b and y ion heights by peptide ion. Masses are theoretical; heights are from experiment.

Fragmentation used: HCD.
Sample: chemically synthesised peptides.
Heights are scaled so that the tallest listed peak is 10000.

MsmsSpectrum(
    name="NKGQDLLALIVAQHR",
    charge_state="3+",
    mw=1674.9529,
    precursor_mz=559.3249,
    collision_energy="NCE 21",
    m_z=[717.415, 610.342, 511.274, 477.274, 533.816, 723.426, 840.457, 953.541, 420.732, 362.217, 305.675, 440.236, 243.145, 583.351, 418.759, 454.277, 769.420, 385.214, 656.336, 312.178, 1066.625, 836.510, 907.547, 688.904, 624.875, 751.428, 175.119, 567.361, 618.869, 256.140, 543.252, 328.672, 682.898, 300.167, 428.225],
    h=[10000, 6753, 4773, 3594, 3457, 3230, 2703, 2688, 2144, 1869, 1721, 1655, 1648, 1622, 1329, 1078, 936, 856, 856, 849, 823, 818, 711, 643, 625, 619, 530, 505, 463, 418, 408, 182, 131, 118, 93],
    assignment=["y13^2+", "y5", "y4", "b9^2+", "b10^2+", "y6", "b8", "b9", "b8^2+", "y6^2+", "y5^2+", "y3", "b2", "b11^2+", "y7^2+", "y8^2+", "b7", "b7^2+", "b6", "y2", "b10", "y7", "y8", "y12^2+", "y11^2+", "b14^2+", "y1", "y10^2+", "b12^2+", "y4^2+", "b5", "b6^2+", "b13^2+", "b3", "b4"]
)

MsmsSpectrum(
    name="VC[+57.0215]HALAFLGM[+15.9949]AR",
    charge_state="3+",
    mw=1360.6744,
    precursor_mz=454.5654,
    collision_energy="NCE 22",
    m_z=[450.213, 563.297, 799.392, 652.324, 282.152, 710.365, 355.686, 581.286, 400.200, 468.202, 393.191, 225.610, 781.403, 246.156, 326.665, 456.742, 291.147, 631.810, 397.165, 912.476, 391.205, 551.795, 175.119, 260.106, 197.099],
    h=[10000, 4065, 3774, 3149, 1812, 1110, 903, 885, 759, 534, 459, 393, 378, 254, 251, 220, 206, 183, 157, 119, 118, 103, 96, 61, 42],
    assignment=["y4", "y5", "b7", "b6", "y5^2+", "y6", "y6^2+", "b5", "b7^2+", "b4", "y3", "y4^2+", "y7", "y2", "b6^2+", "b8^2+", "b5^2+", "y11^2+", "b3", "b8", "y7^2+", "y10^2+", "y1", "b2", "y3^2+"]
)

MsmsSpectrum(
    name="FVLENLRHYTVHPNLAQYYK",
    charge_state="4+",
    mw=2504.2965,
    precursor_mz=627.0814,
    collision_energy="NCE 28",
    m_z=[753.727, 787.071, 247.144, 786.750, 498.761, 716.032, 755.402, 996.515, 673.018, 147.113, 567.291, 310.176, 672.335, 678.362, 785.419, 360.228, 686.872, 574.302, 1017.039, 899.462, 473.239, 748.880, 667.349, 597.309, 505.283, 635.676, 635.004, 817.410, 601.298, 1098.571, 637.338, 503.937, 1372.737, 1009.558, 1133.574, 545.276, 611.997, 586.814, 1009.024, 436.753, 616.825, 953.010, 489.271],
    h=[10000, 1747, 1600, 1368, 1351, 1206, 466, 431, 320, 270, 213, 173, 158, 137, 135, 94, 91, 90, 88, 87, 84, 78, 74, 73, 72, 65, 61, 60, 54, 53, 47, 45, 44, 37, 34, 33, 32, 30, 27, 26, 25, 24, 19],
    assignment=["y18^3+", "b19^3+", "b2", "y19^3+", "y8^2+", "y17^3+", "b12^2+", "y8", "y16^3+", "y1", "y9^2+", "y2", "y5", "b17^3+", "y6", "b3", "b11^2+", "b14^3+", "b17^2+", "y7", "y3", "y12^2+", "y11^2+", "y14^3+", "b8^2+", "b16^3+", "y15^3+", "y13^2+", "y4", "b18^2+", "b10^2+", "b12^3+", "b11", "b8", "y9", "y13^3+", "b15^3+", "b9^2+", "y16^2+", "b7^2+", "y10^2+", "b16^2+", "b4"]
)

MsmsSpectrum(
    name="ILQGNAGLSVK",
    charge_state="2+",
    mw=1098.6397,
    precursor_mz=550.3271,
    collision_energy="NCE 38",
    m_z=[745.420, 333.213, 503.319, 873.479, 147.113, 227.175, 574.356, 446.297, 246.181, 688.399, 986.563, 355.234, 437.243, 654.357, 493.785, 412.255],
    h=[10000, 6650, 5391, 4727, 4131, 3752, 3018, 2051, 1847, 1719, 1547, 492, 251, 216, 128, 103],
    assignment=["y8", "y3", "y5", "y9", "y1", "b2", "y6", "y4", "y2", "y7", "y10", "b3", "y9^2+", "b7", "y10^2+", "b4"]
)

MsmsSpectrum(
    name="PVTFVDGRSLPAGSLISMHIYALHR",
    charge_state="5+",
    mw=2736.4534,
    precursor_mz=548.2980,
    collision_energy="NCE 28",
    m_z=[620.835, 620.838, 564.293, 536.793, 659.362, 677.377, 749.403, 749.407, 692.865, 649.349, 455.256, 520.777, 197.128, 772.446, 1072.579, 720.893, 480.251, 414.225, 585.319, 298.176, 445.245, 496.299, 765.079, 784.922, 451.920, 175.119, 555.968, 909.505, 425.262, 732.057, 544.313, 312.178, 480.931, 833.448, 656.012, 959.495, 693.707, 693.714, 330.185, 376.531, 1127.578, 523.617, 499.938, 386.727],
    h=[10000, 10000, 7944, 3918, 2411, 2399, 2357, 2357, 2246, 1771, 1744, 1412, 1259, 1130, 1125, 930, 856, 845, 658, 644, 629, 616, 515, 514, 469, 448, 438, 431, 355, 339, 334, 315, 307, 272, 230, 225, 224, 224, 192, 185, 181, 175, 149, 133],
    assignment=["y10^2+", "b12^2+", "y9^2+", "b10^2+", "y5", "y11^2+", "y13^2+", "b15^2+", "b14^2+", "b13^2+", "y7^2+", "y8^2+", "b2", "y6", "b10", "y12^2+", "b9^2+", "y10^3+", "b11^2+", "b3", "b4", "y4", "y21^3+", "y14^2+", "y11^3+", "y1", "y15^3+", "y7", "y3", "y20^3+", "b5", "y2", "y12^3+", "y15^2+", "b19^3+", "b9", "b20^3+", "y19^3+", "y5^2+", "y9^3+", "y9", "y14^3+", "y13^3+", "y6^2+"]
)

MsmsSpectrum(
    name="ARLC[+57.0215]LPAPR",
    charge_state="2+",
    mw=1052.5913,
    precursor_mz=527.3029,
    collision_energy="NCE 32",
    m_z=[782.434, 440.262, 826.460, 713.376, 175.119, 614.344, 553.346, 272.172, 228.146, 879.487, 356.202, 341.230, 501.260, 711.397, 491.784, 343.209, 307.676, 413.734, 391.721],
    h=[10000, 7324, 6689, 4219, 3687, 3508, 3101, 1715, 1691, 1659, 887, 873, 826, 602, 590, 561, 490, 348, 254],
    assignment=["b7", "y4", "y7", "y6", "y1", "b5", "y5", "y2", "b2", "b8", "b6^2+", "b3", "b4", "b6", "y8^2+", "y3", "b5^2+", "y7^2+", "b7^2+"]
)

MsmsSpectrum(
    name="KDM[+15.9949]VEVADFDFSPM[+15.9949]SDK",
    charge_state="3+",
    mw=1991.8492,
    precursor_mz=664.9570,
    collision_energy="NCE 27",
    m_z=[680.292, 904.408, 593.260, 827.360, 718.344, 942.387, 619.276, 789.381, 1166.503, 147.113, 1051.476, 657.290, 297.134, 490.233, 349.172, 414.184, 452.708, 359.676, 526.242],
    h=[10000, 8906, 8701, 7588, 7559, 5869, 4531, 4106, 3906, 3193, 2310, 2167, 2131, 1732, 1635, 1532, 1052, 917, 900],
    assignment=["y6", "b8", "y5", "y7", "b6", "y8", "b5", "b7", "b10", "y1", "b9", "b11^2+", "y5^2+", "b4", "y3", "y7^2+", "b8^2+", "b6^2+", "b9^2+"]
)

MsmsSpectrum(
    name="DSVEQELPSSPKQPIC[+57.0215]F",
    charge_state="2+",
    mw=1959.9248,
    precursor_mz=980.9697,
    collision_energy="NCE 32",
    m_z=[1160.577, 326.117, 536.254, 889.460, 688.278, 302.135, 1273.661, 976.492, 431.177, 559.236, 166.086],
    h=[10000, 7866, 4551, 4033, 3796, 1877, 1492, 1475, 1298, 1107, 997],
    assignment=["y10", "y2", "y4", "y7", "b6", "b3", "y11", "y8", "b4", "b5", "y1"]
)

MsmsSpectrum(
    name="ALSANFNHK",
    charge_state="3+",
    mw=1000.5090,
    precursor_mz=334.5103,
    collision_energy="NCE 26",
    m_z=[659.326, 409.201, 545.283, 365.685, 730.363, 398.215, 284.172, 185.128, 817.395, 330.167, 147.113, 465.743, 273.145],
    h=[10000, 6182, 4771, 3569, 3074, 2881, 2839, 2480, 2455, 2382, 1187, 600, 318],
    assignment=["y5", "y7^2+", "y4", "y6^2+", "y6", "y3", "y2", "b2", "y7", "y5^2+", "y1", "y8^2+", "y4^2+"]
)

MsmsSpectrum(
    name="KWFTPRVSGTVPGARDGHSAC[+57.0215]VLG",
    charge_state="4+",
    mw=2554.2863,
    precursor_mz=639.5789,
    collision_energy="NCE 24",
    m_z=[789.731, 756.708, 809.738, 747.711, 189.123, 703.364, 563.298, 650.675, 679.685, 448.222, 648.809, 288.192, 606.292, 408.729],
    h=[10000, 8628, 7407, 5259, 4202, 2319, 1940, 1733, 1481, 732, 627, 590, 541, 425],
    assignment=["b22^3+", "b21^3+", "y23^3+", "y22^3+", "y2", "b20^3+", "b4", "b18^3+", "b19^3+", "y4", "y13^2+", "y3", "y6", "b6^2+"]
)

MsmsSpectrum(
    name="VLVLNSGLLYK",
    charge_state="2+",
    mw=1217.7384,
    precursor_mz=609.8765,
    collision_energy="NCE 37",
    m_z=[213.160, 147.113, 794.441, 907.525, 310.176, 1006.593, 423.260, 680.398, 312.228, 593.366],
    h=[10000, 3042, 2998, 2756, 2347, 1952, 1686, 1261, 1223, 866],
    assignment=["b2", "y1", "y7", "y8", "y2", "y9", "y3", "y6", "b3", "y5"]
)

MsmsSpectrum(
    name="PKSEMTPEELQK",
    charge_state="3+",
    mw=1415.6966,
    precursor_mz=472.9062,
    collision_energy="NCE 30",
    m_z=[743.393, 372.200, 646.341, 147.113, 517.298, 674.318, 226.155, 388.255, 275.171, 573.270, 442.230, 337.663, 844.441, 422.724, 660.329, 157.097],
    h=[10000, 9683, 3347, 2693, 2289, 2102, 1262, 1225, 1098, 1016, 485, 321, 319, 306, 249, 160],
    assignment=["y6", "y6^2+", "y5", "y1", "y4", "b6", "b2", "y3", "y2", "b5", "b4", "b6^2+", "y7", "y7^2+", "y11^2+", "b3^2+"]
)

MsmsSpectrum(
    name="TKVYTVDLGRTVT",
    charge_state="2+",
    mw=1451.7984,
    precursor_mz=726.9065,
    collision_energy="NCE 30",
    m_z=[230.150, 1124.595, 329.218, 1223.663, 961.531, 646.388, 761.415, 860.484, 492.282, 533.304, 667.377, 676.383, 617.843, 593.329, 692.398, 807.425, 567.319, 476.283, 920.509, 120.066, 977.530, 219.134, 1133.631, 1234.679, 489.269],
    h=[10000, 9268, 7578, 6938, 5288, 4001, 3704, 2959, 1960, 1797, 1722, 998, 980, 771, 700, 559, 344, 254, 203, 188, 137, 110, 92, 65, 54],
    assignment=["b2", "y10", "b3", "y11", "y9", "y6", "y7", "y8", "b4", "y5", "b12^2+", "y12^2+", "b11^2+", "b5", "b6", "b7", "b10^2+", "y4", "b8", "y1", "b9", "y2", "b10", "b11", "b9^2+"]
)